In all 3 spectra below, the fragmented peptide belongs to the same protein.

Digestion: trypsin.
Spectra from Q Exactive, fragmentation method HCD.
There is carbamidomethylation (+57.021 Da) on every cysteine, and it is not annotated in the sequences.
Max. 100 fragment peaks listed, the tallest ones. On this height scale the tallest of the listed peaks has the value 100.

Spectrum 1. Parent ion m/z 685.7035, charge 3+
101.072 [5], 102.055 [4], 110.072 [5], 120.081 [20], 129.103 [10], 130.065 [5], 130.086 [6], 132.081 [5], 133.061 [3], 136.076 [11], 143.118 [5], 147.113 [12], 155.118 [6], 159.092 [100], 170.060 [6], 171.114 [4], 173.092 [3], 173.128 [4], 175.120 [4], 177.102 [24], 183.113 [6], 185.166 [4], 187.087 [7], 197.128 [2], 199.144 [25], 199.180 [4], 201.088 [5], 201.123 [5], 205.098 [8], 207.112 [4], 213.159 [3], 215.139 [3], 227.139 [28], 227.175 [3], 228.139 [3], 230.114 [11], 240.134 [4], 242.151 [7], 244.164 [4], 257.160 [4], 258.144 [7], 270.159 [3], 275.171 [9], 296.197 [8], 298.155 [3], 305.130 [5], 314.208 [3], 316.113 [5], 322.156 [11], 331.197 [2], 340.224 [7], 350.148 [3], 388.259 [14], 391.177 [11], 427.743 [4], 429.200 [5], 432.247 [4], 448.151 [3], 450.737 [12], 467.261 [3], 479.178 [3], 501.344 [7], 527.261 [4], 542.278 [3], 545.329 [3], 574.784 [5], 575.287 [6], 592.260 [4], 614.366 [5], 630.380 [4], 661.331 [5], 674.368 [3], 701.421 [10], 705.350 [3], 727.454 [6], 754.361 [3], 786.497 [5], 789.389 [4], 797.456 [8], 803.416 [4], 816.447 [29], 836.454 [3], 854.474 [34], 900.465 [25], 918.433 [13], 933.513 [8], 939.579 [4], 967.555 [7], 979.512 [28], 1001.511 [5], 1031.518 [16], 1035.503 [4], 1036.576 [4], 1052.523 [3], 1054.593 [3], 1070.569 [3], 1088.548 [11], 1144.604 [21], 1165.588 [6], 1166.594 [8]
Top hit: RPTLSELGISTPEELGLDK [99%]
Assigned peaks: 147.113 is y1; 432.247 is y4; 545.329 is y5; 674.368 is y6; 803.416 is y7; 900.465 is y8; 450.737 is y8++; 1001.511 is y9; 1088.548 is y10; 797.456 is b7; 854.474 is b8; 427.743 is b8++; 967.555 is b9; 1054.593 is b10; 129.103 is y1-H2O; 130.086 is y1-NH3; 836.454 is b8-H2O; 1036.576 is b10-H2O; 102.055 is Imm-E

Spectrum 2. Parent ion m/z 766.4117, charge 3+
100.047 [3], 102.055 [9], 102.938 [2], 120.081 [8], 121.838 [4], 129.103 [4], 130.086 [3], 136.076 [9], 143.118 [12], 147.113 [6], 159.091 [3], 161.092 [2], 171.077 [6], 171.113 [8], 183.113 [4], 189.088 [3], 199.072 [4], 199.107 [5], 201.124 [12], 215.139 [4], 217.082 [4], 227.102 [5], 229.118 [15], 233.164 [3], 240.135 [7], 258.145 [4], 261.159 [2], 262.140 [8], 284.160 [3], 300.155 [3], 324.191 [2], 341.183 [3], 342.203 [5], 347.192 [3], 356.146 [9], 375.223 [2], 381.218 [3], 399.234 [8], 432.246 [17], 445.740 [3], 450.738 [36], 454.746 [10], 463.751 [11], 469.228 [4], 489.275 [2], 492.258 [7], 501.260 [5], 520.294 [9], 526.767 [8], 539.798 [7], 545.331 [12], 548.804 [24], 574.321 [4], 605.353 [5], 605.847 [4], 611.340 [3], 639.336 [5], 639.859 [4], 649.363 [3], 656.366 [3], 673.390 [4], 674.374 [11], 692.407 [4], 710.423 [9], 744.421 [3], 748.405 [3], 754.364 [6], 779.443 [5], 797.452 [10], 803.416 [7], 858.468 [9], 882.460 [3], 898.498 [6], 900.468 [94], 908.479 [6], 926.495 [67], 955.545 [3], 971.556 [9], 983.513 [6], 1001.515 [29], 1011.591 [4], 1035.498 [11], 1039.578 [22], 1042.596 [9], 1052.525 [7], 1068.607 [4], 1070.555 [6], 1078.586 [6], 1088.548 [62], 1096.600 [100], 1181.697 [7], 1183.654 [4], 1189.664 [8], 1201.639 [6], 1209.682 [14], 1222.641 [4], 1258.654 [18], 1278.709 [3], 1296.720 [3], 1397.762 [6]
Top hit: ELRPTLSELGISTPEELGLDK [99%]
Assigned peaks: 147.113 is y1; 262.140 is y2; 375.223 is y3; 432.246 is y4; 545.331 is y5; 674.374 is y6; 803.416 is y7; 900.468 is y8; 450.738 is y8++; 1001.515 is y9; 501.260 is y9++; 1088.548 is y10; 1201.639 is y11; 1258.654 is y12; 399.234 is b3; 710.423 is b6; 797.452 is b7; 926.495 is b8; 463.751 is b8++; 1039.578 is b9; 520.294 is b9++; 1096.600 is b10; 548.804 is b10++; 1209.682 is b11; 1296.720 is b12; 1397.762 is b13; 129.103 is y1-H2O; 130.086 is y1-NH3; 656.366 is y6-H2O; 882.460 is y8-H2O; 983.513 is y9-H2O; 492.258 is y9-H2O++; 240.135 is b4-NH3++; 692.407 is b6-H2O; 779.443 is b7-H2O; 908.479 is b8-H2O; 454.746 is b8-H2O++; 1078.586 is b10-H2O; 539.798 is b10-H2O++; 1278.709 is b12-H2O; 639.859 is b12-H2O++; 102.055 is a1; 215.139 is a2; 898.498 is a8; 1011.591 is a9; 1068.607 is a10; 1181.697 is a11; 143.118 is LG-CO internal; 161.092 is ST-CO internal; 171.077 is ST-H2O internal; 171.113 is LG internal; 183.113 is LS-H2O internal; 189.088 is ST internal; 199.072 is SE-H2O internal; 199.107 is PT internal; 201.124 is LS internal; 217.082 is SE internal; 227.102 is PE internal; 229.118 is LD internal; 258.145 is GIS internal; 300.155 is ELG internal; 356.146 is PEE internal; 469.228 is PEEL internal; 639.336 is PEELGL internal

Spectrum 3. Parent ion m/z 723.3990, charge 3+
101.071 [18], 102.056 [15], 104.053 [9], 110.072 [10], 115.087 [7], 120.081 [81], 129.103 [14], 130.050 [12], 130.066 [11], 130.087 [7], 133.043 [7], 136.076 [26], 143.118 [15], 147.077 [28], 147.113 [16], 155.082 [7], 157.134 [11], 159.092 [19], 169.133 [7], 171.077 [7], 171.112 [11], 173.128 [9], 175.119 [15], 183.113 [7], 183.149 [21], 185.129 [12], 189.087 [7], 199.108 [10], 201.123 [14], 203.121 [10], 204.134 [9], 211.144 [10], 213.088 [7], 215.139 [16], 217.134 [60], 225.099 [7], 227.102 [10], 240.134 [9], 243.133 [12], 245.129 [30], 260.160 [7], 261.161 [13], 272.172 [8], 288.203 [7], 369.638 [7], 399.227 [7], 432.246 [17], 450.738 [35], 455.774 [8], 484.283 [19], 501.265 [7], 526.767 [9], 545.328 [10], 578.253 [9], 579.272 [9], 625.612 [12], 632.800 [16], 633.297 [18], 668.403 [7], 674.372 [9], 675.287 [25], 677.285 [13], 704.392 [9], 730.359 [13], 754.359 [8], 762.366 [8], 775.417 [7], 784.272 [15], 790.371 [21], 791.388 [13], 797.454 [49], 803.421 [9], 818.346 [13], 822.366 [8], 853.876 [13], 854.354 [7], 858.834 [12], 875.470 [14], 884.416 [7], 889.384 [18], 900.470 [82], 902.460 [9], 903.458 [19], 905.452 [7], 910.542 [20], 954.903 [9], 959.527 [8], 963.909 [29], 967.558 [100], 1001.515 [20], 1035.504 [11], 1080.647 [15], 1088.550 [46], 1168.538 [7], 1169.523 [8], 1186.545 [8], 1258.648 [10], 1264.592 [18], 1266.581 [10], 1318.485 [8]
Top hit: LRPTLSELGISTPEELGLDK [99%]
Assigned peaks: 147.113 is y1; 432.246 is y4; 545.328 is y5; 674.372 is y6; 803.421 is y7; 900.470 is y8; 450.738 is y8++; 1001.515 is y9; 501.265 is y9++; 1088.550 is y10; 1258.648 is y12; 668.403 is b6; 797.454 is b7; 399.227 is b7++; 910.542 is b8; 455.774 is b8++; 967.558 is b9; 484.283 is b9++; 1080.647 is b10; 129.103 is y1-H2O; 130.087 is y1-NH3; 175.119 is b3-H2O++; 102.056 is Imm-E

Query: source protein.
Cytochrome c oxidase subunit 5A, mitochondrial (COX5A, A0A8V0ZU95, Gallus gallus).

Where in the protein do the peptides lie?
ELRPTLSELGISTPEELGLDK (114-134), LRPTLSELGISTPEELGLDK (115-134), RPTLSELGISTPEELGLDK (116-134).

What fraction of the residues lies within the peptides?
A total of 21 of 135 residues (16%).